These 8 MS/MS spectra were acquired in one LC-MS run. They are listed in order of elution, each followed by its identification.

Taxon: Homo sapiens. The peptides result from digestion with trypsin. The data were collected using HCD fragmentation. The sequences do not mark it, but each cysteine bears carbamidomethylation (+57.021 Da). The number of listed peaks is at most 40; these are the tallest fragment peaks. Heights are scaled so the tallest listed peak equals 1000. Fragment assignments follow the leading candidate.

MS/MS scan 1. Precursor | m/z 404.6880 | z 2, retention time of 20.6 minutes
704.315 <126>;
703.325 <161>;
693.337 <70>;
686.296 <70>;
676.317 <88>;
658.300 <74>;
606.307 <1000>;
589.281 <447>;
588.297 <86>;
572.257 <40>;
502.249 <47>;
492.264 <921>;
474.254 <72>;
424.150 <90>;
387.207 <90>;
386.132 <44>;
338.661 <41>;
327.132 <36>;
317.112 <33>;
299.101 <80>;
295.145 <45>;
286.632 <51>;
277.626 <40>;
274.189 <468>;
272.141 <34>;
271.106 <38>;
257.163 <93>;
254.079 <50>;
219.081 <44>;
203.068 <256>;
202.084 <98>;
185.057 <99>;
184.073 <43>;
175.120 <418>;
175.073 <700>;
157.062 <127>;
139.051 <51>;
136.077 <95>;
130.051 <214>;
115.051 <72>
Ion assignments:
- y1 +R, 175.120
- y2 +V, 274.189
- y4 +SM, 492.264
- y5 +N, 606.307
- y6 +S, 693.337
- b2 +DS, 203.068
- b3 +N, 317.112
- y2-NH3, 257.163
- y4-H2O, 474.254
- y5-H2O, 588.297
- y5-NH3, 589.281
- y5-NH3(2+), 295.145
- y6-NH3, 676.317
- y6-NH3(2+), 338.661
- b2-H2O, 185.057
- b3-H2O, 299.101
- b4-H2O, 386.132
- a2, 175.073
- int. SN-H2O, 184.073
- int. SN, 202.084
- int. SM, 219.081
Potential peptides: {"DSNSMVR": 0.99}

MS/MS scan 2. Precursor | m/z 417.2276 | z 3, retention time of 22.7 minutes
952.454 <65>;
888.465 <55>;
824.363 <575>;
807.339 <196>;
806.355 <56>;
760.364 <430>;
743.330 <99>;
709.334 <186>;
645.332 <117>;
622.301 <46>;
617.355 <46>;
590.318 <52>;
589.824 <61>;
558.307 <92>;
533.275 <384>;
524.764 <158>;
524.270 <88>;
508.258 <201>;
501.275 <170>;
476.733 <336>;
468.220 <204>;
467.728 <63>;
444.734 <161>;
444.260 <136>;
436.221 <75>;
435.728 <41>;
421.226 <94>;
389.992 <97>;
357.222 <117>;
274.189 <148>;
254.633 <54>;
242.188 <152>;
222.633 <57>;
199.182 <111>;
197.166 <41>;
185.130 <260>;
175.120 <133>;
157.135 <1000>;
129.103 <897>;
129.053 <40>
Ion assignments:
- y1 +R, 175.120
- y2 +V, 274.189
- y3 +M[Oxidation], 421.226
- y4 +S, 508.258
- y4(2+), 254.633
- y5 +N, 622.301
- y6 +S, 709.334
- y7 +D, 824.363
- y8 +K, 952.454
- y8(2+), 476.733
- y9(2+) +L, 533.275
- y10(2+) +L, 589.824
- b2 +AL, 185.130
- y4-CH4SO, 444.260
- y4-CH4SO(2+), 222.633
- y5-CH4SO, 558.307
- y6-CH4SO, 645.332
- y7-CH4SO, 760.364
- y7-H2O, 806.355
- y7-NH3, 807.339
- y8-CH4SO, 888.465
- y8-CH4SO(2+), 444.734
- y8-H2O(2+), 467.728
- y8-NH3(2+), 468.220
- y9-CH4SO(2+), 501.275
- y9-H2O(2+), 524.270
- y9-NH3(2+), 524.764
- a2, 157.135
- int. LK, 242.188
Potential peptides: {"ALLKDSNSM[Oxidation]VR": 0.99}

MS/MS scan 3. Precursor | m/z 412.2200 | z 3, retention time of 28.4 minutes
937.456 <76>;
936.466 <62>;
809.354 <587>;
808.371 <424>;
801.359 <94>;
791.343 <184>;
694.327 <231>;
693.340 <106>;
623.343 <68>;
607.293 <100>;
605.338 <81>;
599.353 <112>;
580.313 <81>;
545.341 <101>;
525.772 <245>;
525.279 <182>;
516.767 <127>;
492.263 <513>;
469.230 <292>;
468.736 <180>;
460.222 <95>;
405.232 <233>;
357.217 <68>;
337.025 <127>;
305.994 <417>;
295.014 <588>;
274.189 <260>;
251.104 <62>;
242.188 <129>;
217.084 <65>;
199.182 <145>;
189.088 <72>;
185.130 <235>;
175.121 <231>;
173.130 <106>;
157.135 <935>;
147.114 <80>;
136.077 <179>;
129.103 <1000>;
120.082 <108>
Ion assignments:
- y1 +R, 175.121
- y2 +V, 274.189
- y3 +M, 405.232
- y4 +S, 492.263
- y5 +N[Deamidated], 607.293
- y6 +S, 694.327
- y7 +D, 809.354
- y8 +K, 937.456
- y8(2+), 469.230
- y9(2+) +L, 525.772
- b2 +AL, 185.130
- y7-H2O, 791.343
- y8-H2O(2+), 460.222
- y9-H2O(2+), 516.767
- a2, 157.135
- int. LK, 242.188
- int. LKD, 357.217
Potential peptides: {"ALLKDSN[Deamidated]SMVR": 0.90}

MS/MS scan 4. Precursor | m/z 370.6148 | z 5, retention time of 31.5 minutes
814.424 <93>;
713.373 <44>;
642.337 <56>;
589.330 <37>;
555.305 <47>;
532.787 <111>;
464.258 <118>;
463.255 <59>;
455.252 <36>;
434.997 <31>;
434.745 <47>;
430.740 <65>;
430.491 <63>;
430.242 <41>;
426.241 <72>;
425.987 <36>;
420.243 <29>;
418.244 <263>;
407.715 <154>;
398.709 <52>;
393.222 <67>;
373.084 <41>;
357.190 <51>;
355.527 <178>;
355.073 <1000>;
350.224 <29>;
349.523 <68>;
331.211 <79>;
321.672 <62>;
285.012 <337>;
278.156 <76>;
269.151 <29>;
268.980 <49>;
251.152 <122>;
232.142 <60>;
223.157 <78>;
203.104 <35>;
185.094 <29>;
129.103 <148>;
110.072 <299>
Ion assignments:
- y2 +GR, 232.142
- y3 +V, 331.211
- y4 +S, 418.244
- y5 +H, 555.305
- y5(2+), 278.156
- y6 +S, 642.337
- y6(2+), 321.672
- y7 +A, 713.373
- y7(2+), 357.190
- y8 +T, 814.424
- y8(2+), 407.715
- y9(2+) +I, 464.258
- y10(2+) +H, 532.787
- y10(3+), 355.527
- y11(2+) +L, 589.330
- y11(3+), 393.222
- y12(3+) +V, 426.241
- y5-H2O(2+), 269.151
- y8-H2O(2+), 398.709
- y9-H2O(2+), 455.252
- int. TT-H2O, 185.094
- int. TT, 203.104
- int. LH-CO, 223.157
- int. LH, 251.152
- int. VLH, 350.224
- immonium H, 110.072
Potential peptides: {"IKTTEVLHITASHSVGR": 0.99}

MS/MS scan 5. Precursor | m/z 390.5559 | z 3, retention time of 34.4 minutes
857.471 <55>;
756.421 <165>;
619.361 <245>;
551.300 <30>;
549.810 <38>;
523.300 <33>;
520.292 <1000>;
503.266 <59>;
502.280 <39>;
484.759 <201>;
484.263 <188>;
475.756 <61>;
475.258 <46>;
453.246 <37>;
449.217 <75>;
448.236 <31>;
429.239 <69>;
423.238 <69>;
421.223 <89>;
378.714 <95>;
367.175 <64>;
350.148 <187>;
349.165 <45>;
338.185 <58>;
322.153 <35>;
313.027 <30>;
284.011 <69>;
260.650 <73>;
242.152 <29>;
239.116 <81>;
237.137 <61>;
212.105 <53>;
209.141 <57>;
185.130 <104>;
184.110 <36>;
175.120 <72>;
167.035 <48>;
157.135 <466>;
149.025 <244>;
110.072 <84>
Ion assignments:
- y1 +R, 175.120
- y3 +TF, 423.238
- y4 +P, 520.292
- y4(2+), 260.650
- y5 +V, 619.361
- y6 +H, 756.421
- y6(2+), 378.714
- y7 +T, 857.471
- y7(2+), 429.239
- y9(2+) +LQ, 549.810
- b2 +AL, 185.130
- b5 +QTH, 551.300
- y4-H2O, 502.280
- y4-NH3, 503.266
- y8-H2O(2+), 484.263
- y8-NH3(2+), 484.759
- a2, 157.135
- a5, 523.300
- int. HV-CO, 209.141
- int. HV, 237.137
- int. TH, 239.116
- int. LQ, 242.152
- int. THV, 338.185
- int. QTH-H2O, 349.165
- int. QTH, 367.175
- immonium H, 110.072
Potential peptides: {"ALQTHVPTFR": 0.99}

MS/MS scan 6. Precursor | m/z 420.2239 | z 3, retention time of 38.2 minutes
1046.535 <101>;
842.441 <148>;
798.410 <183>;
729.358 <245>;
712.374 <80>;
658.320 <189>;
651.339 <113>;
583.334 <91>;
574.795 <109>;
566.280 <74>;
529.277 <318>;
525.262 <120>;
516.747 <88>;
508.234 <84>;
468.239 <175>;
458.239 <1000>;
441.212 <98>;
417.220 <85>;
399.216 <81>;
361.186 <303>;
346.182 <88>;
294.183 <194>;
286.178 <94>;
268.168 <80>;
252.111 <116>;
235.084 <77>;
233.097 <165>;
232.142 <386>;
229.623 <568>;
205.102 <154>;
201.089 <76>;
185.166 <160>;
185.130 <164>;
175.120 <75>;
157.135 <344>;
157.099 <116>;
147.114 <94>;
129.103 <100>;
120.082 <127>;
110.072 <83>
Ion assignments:
- y1 +R, 175.120
- y2 +G, 232.142
- y3 +E, 361.186
- y4 +P, 458.239
- y4(2+), 229.623
- y5 +A, 529.277
- y6 +E, 658.320
- y7 +A, 729.358
- y8 +L, 842.441
- b2 +AL, 185.130
- b3 +T, 286.178
- b4 +M, 417.220
- y4-NH3, 441.212
- b3-H2O, 268.168
- b6-H2O, 583.334
- b7-H2O, 712.374
- a2, 157.135
- int. AE, 201.089
- int. TM-CO, 205.102
- int. TM, 233.097
- int. LTM, 346.182
Potential peptides: {"ALTMLAEAPEGR": 0.99}

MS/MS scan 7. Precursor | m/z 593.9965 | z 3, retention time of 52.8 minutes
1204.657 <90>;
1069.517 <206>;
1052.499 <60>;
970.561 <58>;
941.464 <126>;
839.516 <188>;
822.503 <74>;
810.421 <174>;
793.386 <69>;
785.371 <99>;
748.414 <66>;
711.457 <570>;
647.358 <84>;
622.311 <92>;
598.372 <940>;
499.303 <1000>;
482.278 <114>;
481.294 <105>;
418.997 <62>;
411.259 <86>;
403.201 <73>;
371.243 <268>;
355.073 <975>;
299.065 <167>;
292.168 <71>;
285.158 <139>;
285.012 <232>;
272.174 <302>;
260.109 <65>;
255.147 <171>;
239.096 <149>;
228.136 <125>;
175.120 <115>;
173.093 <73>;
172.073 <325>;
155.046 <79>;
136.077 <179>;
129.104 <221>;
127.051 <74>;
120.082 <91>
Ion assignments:
- y1 +R, 175.120
- y2 +P, 272.174
- y3 +V, 371.243
- y4 +Q, 499.303
- y5 +V, 598.372
- y6 +L, 711.457
- y7 +Q, 839.516
- y8 +M, 970.561
- y10 +AY, 1204.657
- y12(2+) +YK, 748.414
- b2 +GN, 172.073
- b3 +L, 285.158
- b6 +YKA, 647.358
- b7 +Y, 810.421
- b8 +M, 941.464
- b9 +Q, 1069.517
- y2-NH3, 255.147
- y4-H2O, 481.294
- y4-NH3, 482.278
- b2-NH3, 155.046
- b7-NH3, 793.386
- b9-NH3, 1052.499
- int. NL, 228.136
- int. MQ, 260.109
- int. YK, 292.168
- immonium Y, 136.077
Potential peptides: {"GNLYKAYMQLVQVPR": 0.99}

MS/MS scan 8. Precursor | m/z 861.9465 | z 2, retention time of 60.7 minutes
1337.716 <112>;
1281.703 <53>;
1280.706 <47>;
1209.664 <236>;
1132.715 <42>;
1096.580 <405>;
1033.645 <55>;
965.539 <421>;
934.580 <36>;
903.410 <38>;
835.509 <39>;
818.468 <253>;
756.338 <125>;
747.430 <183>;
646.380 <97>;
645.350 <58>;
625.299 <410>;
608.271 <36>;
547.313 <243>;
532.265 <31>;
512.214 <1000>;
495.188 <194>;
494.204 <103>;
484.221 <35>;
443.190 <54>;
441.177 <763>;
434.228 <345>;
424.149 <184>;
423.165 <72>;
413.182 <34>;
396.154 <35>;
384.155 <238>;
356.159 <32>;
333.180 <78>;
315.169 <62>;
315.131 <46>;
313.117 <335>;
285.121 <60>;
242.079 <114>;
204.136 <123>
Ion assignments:
- y2 +GK, 204.136
- y3 +E, 333.180
- y4 +T, 434.228
- y5 +I, 547.313
- y6 +V, 646.380
- y7 +T, 747.430
- y8 +A, 818.468
- y9 +F, 965.539
- y10 +M, 1096.580
- y11 +L, 1209.664
- y12 +A, 1280.706
- y13 +G, 1337.716
- b3 +[Acetyl]-SNA, 315.131
- b5 +AG, 443.190
- y3-H2O, 315.169
- y12+i, 1281.703
Potential peptides: {"[Acetyl]-SNAAGALMFATVITEGK": 0.99}